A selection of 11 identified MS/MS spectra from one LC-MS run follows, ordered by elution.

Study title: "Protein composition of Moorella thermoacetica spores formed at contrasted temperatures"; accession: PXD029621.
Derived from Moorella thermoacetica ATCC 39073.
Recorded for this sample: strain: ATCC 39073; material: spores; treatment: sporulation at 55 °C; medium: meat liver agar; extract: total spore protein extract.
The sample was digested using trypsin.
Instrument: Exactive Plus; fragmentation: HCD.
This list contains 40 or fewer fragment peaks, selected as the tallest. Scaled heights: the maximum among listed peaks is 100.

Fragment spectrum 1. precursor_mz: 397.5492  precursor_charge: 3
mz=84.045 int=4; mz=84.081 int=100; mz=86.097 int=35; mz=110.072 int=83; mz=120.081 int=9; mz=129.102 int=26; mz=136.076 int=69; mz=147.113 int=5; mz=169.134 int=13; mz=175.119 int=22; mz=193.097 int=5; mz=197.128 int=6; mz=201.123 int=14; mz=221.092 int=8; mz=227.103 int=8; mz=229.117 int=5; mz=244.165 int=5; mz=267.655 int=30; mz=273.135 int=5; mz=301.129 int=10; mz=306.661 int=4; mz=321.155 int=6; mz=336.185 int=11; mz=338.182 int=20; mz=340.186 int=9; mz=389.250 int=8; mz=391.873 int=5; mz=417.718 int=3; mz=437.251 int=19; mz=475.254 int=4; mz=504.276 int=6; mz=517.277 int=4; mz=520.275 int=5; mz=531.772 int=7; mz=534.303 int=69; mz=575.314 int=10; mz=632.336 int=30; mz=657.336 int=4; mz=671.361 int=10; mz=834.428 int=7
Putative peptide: KDIYHPVYR [almost certain, 99%]
Annotated peaks: {"84.081": "immonium K-NH3", "86.097": "immonium L/I", "110.072": "immonium H", "136.076": "immonium Y", "169.134": "internal PV-CO", "175.119": "y1", "197.128": "internal PV", "201.123": "internal DI-CO", "227.103": "b2-NH3", "229.117": "internal DI", "267.655": "y4++", "273.135": "internal YH-CO", "301.129": "internal YH", "321.155": "y2-NH3", "336.185": "y5++", "338.182": "y2", "340.186": "b3-NH3", "391.873": "precursor-NH3+++", "417.718": "y6++", "437.251": "y3", "517.277": "y4-NH3", "520.275": "b4", "531.772": "y8++", "534.303": "y4", "657.336": "b5", "671.361": "y5", "834.428": "y6"}

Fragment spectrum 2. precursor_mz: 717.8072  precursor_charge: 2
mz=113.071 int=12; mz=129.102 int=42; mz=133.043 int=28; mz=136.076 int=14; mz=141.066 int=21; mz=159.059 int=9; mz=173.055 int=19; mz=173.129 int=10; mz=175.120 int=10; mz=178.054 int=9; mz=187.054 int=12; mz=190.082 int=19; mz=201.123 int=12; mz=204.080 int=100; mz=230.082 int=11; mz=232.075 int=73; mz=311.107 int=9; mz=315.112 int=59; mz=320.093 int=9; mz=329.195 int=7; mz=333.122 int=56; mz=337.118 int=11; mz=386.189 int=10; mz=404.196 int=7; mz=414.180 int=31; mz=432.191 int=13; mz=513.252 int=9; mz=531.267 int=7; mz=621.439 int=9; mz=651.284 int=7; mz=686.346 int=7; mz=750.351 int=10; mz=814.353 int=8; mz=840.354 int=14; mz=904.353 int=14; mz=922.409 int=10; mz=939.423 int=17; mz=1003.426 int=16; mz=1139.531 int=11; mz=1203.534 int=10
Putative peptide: C(+57.02)ATVVKEM(+15.99)YM(+15.99)NG [almost certain, 99%]
Annotated peaks: {"133.043": "a1", "136.076": "immonium Y", "173.055": "y2-NH3", "173.129": "internal TV-CO", "190.082": "y2", "201.123": "internal TV", "204.080": "a2", "232.075": "b2", "311.107": "internal M(+15.99)Y", "315.112": "b3-H2O", "320.093": "y3-NH3", "333.122": "b3", "337.118": "y3", "386.189": "b7-NH3++", "404.196": "a4", "414.180": "b4-H2O", "432.191": "b4", "513.252": "b5-H2O", "840.354": "y7-CH4SO", "904.353": "y7", "939.423": "y8-CH4SO", "1003.426": "y8", "1139.531": "y10-CH4SO", "1203.534": "y10"}

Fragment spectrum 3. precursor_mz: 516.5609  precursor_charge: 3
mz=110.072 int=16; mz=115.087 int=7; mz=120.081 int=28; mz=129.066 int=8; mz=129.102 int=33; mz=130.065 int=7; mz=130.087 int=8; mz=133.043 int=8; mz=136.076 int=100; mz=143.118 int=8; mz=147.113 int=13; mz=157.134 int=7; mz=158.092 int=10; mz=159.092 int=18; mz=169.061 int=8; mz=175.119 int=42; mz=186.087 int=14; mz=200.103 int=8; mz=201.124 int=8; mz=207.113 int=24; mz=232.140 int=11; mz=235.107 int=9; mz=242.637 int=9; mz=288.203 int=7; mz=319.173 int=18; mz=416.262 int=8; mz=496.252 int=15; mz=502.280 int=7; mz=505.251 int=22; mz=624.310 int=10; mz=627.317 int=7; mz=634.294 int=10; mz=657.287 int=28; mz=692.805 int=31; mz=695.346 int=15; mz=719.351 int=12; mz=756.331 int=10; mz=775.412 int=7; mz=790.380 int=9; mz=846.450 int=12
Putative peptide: YAFRDTC(+57.02)EWSGR [almost certain, 99%]
Annotated peaks: {"120.081": "immonium F", "133.043": "immonium C(cam)", "136.076": "immonium Y", "158.092": "y1-NH3", "159.092": "immonium W", "175.119": "y1", "207.113": "a2", "232.140": "y2", "235.107": "b2", "319.173": "y3", "505.251": "y4", "634.294": "y5", "657.287": "y10++", "692.805": "y11++"}

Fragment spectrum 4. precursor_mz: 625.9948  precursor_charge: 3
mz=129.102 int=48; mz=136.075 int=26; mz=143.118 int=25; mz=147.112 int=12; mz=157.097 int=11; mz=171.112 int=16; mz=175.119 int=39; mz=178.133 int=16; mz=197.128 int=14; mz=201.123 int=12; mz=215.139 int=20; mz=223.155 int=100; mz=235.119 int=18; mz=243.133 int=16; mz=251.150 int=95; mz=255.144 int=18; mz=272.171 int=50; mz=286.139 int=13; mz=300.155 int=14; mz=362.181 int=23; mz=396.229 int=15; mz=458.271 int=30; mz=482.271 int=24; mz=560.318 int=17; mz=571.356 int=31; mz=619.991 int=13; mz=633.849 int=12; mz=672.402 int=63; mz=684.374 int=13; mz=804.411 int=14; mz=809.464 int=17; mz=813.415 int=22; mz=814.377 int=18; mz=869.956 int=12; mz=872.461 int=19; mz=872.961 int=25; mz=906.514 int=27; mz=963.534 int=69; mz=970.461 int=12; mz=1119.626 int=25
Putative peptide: HLEETFGVGPHTISVPR [almost certain, 99%]
Annotated peaks: {"129.102": "internal GV-CO", "157.097": "internal GV", "175.119": "y1", "197.128": "internal VP", "201.123": "internal IS", "215.139": "internal TI", "223.155": "a2", "235.119": "internal PH", "243.133": "internal LE", "251.150": "b2", "255.144": "y2-NH3", "272.171": "y2", "362.181": "b3-H2O", "396.229": "y7-H2O++", "458.271": "y4", "482.271": "y9++", "560.318": "y11++", "571.356": "y5", "619.991": "precursor-H2O+++", "633.849": "y12++", "672.402": "y6", "684.374": "y13++", "804.411": "y15-H2O++", "809.464": "y7", "813.415": "y15++", "814.377": "b7", "869.956": "y16++", "906.514": "y8", "963.534": "y9", "970.461": "b9", "1119.626": "y11"}

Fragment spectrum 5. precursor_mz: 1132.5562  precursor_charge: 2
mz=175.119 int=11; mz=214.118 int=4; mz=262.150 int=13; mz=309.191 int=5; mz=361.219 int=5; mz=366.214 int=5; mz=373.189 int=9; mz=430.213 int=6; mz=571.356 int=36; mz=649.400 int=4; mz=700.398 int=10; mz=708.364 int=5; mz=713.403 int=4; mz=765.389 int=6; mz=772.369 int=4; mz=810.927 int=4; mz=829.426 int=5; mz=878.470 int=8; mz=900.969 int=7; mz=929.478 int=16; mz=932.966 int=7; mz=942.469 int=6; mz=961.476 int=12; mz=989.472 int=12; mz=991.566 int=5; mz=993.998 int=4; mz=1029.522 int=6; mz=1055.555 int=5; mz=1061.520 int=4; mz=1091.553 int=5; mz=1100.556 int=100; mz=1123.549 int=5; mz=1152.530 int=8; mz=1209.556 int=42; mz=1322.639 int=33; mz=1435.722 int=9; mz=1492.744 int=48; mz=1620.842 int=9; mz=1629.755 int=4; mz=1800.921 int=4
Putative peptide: AAAEGPM(+15.99)KGILGYC(+57.02)EEPLVSR [almost certain, 99%]
Annotated peaks: {"175.119": "y1", "214.118": "b3", "262.150": "y2", "361.219": "y3", "373.189": "internal PM(+15.99)K", "430.213": "internal GPM(+15.99)K", "571.356": "y5", "700.398": "y6", "708.364": "b8-CH4SO", "765.389": "b9-CH4SO", "772.369": "b8", "810.927": "y14++", "878.470": "b10-CH4SO", "900.969": "y16-CH4SO++", "929.478": "y17-CH4SO++", "932.966": "y16++", "942.469": "b10", "961.476": "y17++", "989.472": "y8", "1029.522": "y19-CH4SO++", "1055.555": "b11", "1061.520": "y19++", "1100.556": "precursor-CH4SO++", "1123.549": "precursor-H2O++", "1152.530": "y9", "1209.556": "y10", "1322.639": "y11", "1435.722": "y12", "1492.744": "y13", "1620.842": "y14", "1629.755": "b16-CH4SO", "1800.921": "y16-CH4SO"}

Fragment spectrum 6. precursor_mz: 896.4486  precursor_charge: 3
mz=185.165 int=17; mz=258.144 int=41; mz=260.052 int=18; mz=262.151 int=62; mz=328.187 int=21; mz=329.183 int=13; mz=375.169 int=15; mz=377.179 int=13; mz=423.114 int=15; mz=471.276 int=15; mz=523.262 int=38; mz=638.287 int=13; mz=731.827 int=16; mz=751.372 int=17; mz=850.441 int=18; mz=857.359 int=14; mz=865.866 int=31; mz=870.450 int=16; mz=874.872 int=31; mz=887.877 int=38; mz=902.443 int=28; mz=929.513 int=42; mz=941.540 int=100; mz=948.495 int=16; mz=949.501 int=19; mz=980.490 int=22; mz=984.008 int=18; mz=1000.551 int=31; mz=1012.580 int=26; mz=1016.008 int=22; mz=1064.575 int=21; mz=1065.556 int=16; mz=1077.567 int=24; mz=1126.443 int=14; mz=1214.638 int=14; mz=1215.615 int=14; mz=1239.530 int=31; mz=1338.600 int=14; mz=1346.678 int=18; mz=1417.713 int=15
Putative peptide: SGLAGGDVAGVGLSGQM(+15.99)HGAVVLDANYR [highly likely, 90%]
Annotated peaks: {"258.144": "b3", "328.187": "internal VLD", "329.183": "b4", "523.262": "y4", "638.287": "y5", "751.372": "y6", "850.441": "y7", "870.450": "y17-CH4SO++", "902.443": "y17++", "948.495": "y19-CH4SO++", "949.501": "y8", "980.490": "y19++", "984.008": "y20-CH4SO++", "1016.008": "y20++", "1077.567": "y10", "1214.638": "y11"}

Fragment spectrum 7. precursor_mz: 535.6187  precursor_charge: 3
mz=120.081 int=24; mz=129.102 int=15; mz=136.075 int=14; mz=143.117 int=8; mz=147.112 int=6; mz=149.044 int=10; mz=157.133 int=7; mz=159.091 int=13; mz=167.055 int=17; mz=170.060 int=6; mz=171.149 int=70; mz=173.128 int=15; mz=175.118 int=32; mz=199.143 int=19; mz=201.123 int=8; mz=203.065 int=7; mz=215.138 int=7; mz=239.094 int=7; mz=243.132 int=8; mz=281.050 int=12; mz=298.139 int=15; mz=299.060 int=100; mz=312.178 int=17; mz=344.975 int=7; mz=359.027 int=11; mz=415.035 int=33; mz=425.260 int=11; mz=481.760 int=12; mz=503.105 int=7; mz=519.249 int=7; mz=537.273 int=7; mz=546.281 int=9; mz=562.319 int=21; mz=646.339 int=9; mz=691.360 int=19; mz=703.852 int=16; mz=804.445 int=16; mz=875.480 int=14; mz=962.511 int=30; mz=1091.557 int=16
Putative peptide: VVDSLESALEHIHR [almost certain, 99%]
Annotated peaks: {"171.149": "a2", "173.128": "internal SL-CO", "175.118": "y1", "199.143": "b2", "201.123": "internal SL", "203.065": "internal DS", "215.138": "internal LE-CO", "243.132": "internal LE", "312.178": "y2", "425.260": "y3", "481.760": "y8++", "537.273": "y9-H2O++", "546.281": "y9++", "562.319": "y4", "646.339": "y11++", "691.360": "y5", "703.852": "y12++", "804.445": "y6", "875.480": "y7", "962.511": "y8", "1091.557": "y9"}

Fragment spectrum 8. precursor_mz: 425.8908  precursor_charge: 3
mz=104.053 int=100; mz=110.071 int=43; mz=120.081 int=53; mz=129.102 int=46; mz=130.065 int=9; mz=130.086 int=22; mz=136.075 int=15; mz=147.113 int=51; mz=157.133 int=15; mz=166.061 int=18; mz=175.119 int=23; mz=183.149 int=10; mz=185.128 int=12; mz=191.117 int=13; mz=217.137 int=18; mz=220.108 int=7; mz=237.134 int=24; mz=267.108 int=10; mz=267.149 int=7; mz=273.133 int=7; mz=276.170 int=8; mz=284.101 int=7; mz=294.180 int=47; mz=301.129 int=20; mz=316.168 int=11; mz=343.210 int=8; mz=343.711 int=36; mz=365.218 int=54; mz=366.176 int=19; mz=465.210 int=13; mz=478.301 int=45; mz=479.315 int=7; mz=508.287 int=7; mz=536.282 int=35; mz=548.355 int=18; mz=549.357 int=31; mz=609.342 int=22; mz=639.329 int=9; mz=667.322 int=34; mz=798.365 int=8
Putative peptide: VHELGMMIAFK [almost certain, 99%]
Annotated peaks: {"104.053": "immonium M", "110.071": "immonium H", "120.081": "immonium F", "129.102": "y1-H2O", "130.086": "y1-NH3", "147.113": "y1", "157.133": "internal IA-CO", "185.128": "internal IA", "237.134": "b2", "267.108": "internal HE", "276.170": "y2-H2O", "294.180": "y2", "316.168": "internal MIA", "365.218": "y3", "366.176": "b3", "478.301": "y4", "508.287": "a5", "536.282": "b5", "609.342": "y5", "639.329": "a6", "667.322": "b6", "798.365": "b7"}

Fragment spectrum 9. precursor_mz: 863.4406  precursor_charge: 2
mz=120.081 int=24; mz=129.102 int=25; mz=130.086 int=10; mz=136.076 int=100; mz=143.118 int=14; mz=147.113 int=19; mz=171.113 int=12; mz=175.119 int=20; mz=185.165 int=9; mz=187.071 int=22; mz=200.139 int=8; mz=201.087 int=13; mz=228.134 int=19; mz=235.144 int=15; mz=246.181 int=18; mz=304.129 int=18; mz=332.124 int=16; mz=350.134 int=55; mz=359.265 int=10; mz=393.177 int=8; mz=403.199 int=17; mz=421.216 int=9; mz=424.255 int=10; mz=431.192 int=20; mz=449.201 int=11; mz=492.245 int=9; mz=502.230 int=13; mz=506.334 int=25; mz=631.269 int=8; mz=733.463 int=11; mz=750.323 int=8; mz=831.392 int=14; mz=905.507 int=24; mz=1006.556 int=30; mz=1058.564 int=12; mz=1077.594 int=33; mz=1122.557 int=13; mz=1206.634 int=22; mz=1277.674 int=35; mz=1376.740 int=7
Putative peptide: EGYVAEATGDNIFIVK [almost certain, 99%]
Annotated peaks: {"120.081": "immonium F", "129.102": "y1-H2O", "130.086": "y1-NH3", "136.076": "immonium Y", "143.118": "internal VA-CO", "147.113": "y1", "171.113": "internal VA", "187.071": "b2", "200.139": "internal NI-CO", "201.087": "internal AE", "228.134": "internal NI", "246.181": "y2", "332.124": "b3-H2O", "350.134": "b3", "359.265": "y3", "431.192": "b4-H2O", "449.201": "b4", "502.230": "b5-H2O", "506.334": "y4", "631.269": "b6-H2O", "733.463": "y6", "905.507": "y8", "1006.556": "y9", "1077.594": "y10", "1206.634": "y11", "1277.674": "y12", "1376.740": "y13"}

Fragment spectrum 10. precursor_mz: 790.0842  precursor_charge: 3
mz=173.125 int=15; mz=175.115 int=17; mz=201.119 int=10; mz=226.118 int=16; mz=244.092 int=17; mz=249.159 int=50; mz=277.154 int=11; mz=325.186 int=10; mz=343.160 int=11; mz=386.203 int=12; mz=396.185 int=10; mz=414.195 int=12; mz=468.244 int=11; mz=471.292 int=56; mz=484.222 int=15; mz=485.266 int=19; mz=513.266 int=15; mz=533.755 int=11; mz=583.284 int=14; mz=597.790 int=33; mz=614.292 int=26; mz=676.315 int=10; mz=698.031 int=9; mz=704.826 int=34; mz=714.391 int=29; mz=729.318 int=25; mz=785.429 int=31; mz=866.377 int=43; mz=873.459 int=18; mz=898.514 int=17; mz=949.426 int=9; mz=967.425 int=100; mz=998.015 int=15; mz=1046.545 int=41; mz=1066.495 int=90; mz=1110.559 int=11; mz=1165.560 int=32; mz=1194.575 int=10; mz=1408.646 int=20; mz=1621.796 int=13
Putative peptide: YLPGEDDRPISVQLAGWPQVK [highly likely, 90%]
Annotated peaks: {"249.159": "a2", "277.154": "b2", "325.186": "internal PQV", "471.292": "y4", "698.031": "y19+++", "714.391": "y6", "785.429": "y7", "898.514": "y8", "1046.545": "y19++"}

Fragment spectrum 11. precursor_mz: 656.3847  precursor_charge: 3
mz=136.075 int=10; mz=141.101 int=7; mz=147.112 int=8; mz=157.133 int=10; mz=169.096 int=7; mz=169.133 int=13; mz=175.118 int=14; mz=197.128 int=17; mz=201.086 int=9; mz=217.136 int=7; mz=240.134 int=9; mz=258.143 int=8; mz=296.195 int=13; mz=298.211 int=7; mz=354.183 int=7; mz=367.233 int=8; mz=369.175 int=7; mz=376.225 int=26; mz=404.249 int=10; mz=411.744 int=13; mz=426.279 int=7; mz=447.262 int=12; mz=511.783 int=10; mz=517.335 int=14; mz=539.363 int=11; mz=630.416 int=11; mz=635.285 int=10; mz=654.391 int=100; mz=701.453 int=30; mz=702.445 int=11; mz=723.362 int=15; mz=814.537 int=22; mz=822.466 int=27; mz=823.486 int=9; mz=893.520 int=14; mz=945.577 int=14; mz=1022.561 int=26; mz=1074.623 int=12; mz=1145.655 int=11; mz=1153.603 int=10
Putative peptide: RVVALDPAAEMLAILKEK [almost certain, 99%]
Annotated peaks: {"141.101": "internal PA-CO", "147.112": "y1", "169.096": "internal PA", "201.086": "internal AE", "240.134": "internal PAA", "258.143": "y2-H2O", "298.211": "internal LAI", "369.175": "internal PAAE", "376.225": "b7++", "404.249": "y3", "411.744": "b8++", "426.279": "b4", "447.262": "b9++", "511.783": "b10++", "517.335": "y4", "539.363": "b5", "630.416": "y5", "654.391": "b6", "701.453": "y6", "814.537": "y7", "893.520": "b9", "945.577": "y8", "1022.561": "b10", "1074.623": "y9", "1145.655": "y10", "1153.603": "b11"}